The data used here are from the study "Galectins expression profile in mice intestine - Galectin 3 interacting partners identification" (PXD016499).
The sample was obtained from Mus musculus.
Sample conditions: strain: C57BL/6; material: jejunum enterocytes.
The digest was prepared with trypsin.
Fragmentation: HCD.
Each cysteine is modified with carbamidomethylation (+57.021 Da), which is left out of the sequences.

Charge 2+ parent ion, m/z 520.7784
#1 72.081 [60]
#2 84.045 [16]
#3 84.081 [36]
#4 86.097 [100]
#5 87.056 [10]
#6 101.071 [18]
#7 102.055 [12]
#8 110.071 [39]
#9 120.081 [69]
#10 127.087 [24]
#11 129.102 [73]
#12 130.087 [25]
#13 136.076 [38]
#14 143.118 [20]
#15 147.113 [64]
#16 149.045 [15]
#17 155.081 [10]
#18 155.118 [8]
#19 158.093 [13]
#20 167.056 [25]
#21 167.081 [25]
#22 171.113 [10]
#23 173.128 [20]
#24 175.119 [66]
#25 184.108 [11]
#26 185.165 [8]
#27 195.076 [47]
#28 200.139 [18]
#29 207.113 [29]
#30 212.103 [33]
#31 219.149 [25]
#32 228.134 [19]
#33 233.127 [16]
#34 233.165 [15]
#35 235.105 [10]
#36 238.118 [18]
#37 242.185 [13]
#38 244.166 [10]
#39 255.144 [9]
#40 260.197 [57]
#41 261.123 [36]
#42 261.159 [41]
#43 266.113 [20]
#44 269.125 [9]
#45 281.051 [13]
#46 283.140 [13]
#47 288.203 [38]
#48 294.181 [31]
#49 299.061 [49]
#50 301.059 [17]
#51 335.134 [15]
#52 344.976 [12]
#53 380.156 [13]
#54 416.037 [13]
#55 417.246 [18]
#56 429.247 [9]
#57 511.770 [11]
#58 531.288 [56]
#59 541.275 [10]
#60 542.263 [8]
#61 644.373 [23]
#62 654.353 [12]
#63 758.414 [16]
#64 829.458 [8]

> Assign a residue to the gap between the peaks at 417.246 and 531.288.
For a gap of 114.042, the match is asparagine (N), with residue mass 114.043.

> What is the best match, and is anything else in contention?
1. [Delta:H(2)C(2)]-QGANINEIR [high]

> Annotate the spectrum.
y1 +R at 175.12, y2 +I at 288.20, y3 +E at 417.25, y4 +N at 531.29, y5 +I at 644.37, y6 +N at 758.41, y7 +A at 829.46, b1 +[Delta:H(2)C(2)]-Q at 155.08, b2 +G at 212.10, b3 +A at 283.14, y1-NH3 at 158.09, b2-NH3 at 195.08, b3-NH3 at 266.11, b4-NH3 at 380.16, a1 at 127.09, a2 at 184.11, a3 at 255.14, precursor-H2O(2+) at 511.77, imm E-H2O at 84.05, imm L/I at 86.10, imm N at 87.06, imm Q at 101.07, imm E at 102.06

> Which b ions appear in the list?
b1, b2 and b3.

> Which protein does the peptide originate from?
Poly(rC)-binding protein 1 (Pcbp1, P60335), residues 298 to 306.

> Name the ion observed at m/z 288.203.
The peak at m/z 288.203 comes from y2, that is, the last 2 residues (IR), charge 1+.

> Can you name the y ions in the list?
y1, y2, y3, y4, y5, y6 and y7.